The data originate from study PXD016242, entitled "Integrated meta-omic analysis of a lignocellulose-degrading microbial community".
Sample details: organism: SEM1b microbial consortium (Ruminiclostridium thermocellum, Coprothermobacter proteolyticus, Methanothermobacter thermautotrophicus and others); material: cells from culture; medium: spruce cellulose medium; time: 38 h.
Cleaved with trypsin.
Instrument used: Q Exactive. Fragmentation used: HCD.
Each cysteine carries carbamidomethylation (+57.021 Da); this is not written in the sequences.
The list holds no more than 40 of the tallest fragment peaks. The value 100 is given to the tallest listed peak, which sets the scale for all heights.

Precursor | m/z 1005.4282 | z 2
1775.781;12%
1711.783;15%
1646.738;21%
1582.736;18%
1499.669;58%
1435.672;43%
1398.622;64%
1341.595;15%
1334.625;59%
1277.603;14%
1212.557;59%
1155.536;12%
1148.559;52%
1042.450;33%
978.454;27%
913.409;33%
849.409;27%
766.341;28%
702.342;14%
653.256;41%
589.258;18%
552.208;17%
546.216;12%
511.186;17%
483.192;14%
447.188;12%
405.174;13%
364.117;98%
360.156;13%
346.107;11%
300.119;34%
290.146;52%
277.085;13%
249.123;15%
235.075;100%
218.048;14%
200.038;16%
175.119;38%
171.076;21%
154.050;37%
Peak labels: 175.119 [y1+ +R], 290.146 [y2+ +D], 405.174 [y3+ +D], 552.208 [y4+ +M(+15.99)], 653.256 [y5+ +T], 766.341 [y6+ +L], 913.409 [y7+ +F], 1042.450 [y8+ +E], 1155.536 [y9+ +L], 1212.557 [y10+ +G], 1341.595 [y11+ +E], 1398.622 [y12+ +G], 1499.669 [y13+ +T], 1646.738 [y14+ +F], 1775.781 [y15+ +E], 235.075 [b2+ +SM(+15.99)], 364.117 [b3+ +E], 511.186 [b4+ +F], 589.258 [y5-CH4SO+], 702.342 [y6-CH4SO+], 849.409 [y7-CH4SO+], 978.454 [y8-CH4SO+], 1148.559 [y10-CH4SO+], 1277.603 [y11-CH4SO+], 1334.625 [y12-CH4SO+], 1435.672 [y13-CH4SO+], 1582.736 [y14-CH4SO+], 1711.783 [y15-CH4SO+], 171.076 [b2-CH4SO+], 300.119 [b3-CH4SO+], 346.107 [b3-H2O+], 447.188 [b4-CH4SO+], 483.192 [a4+], 249.123 [int(FT)], 277.085 [int(M(+15.99)E)]
First choice: SM(+15.99)EFTGEGLEFLTM(+15.99)DDR - very high, 99%
Modifications: oxidation on M2 and oxidation on M14; Chemical formula: C84H128N20O33S2; Monoisotopic mass: 2008.8394 Da; Precursor error: +1.2 ppm; Backbone bonds with an ion: 15 of 16; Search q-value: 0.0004; Protein match: 3-isopropylmalate dehydratase large subunit (leuC, L7VPK0); Position in protein: 195-211; Taxon: Thermoclostridium stercorarium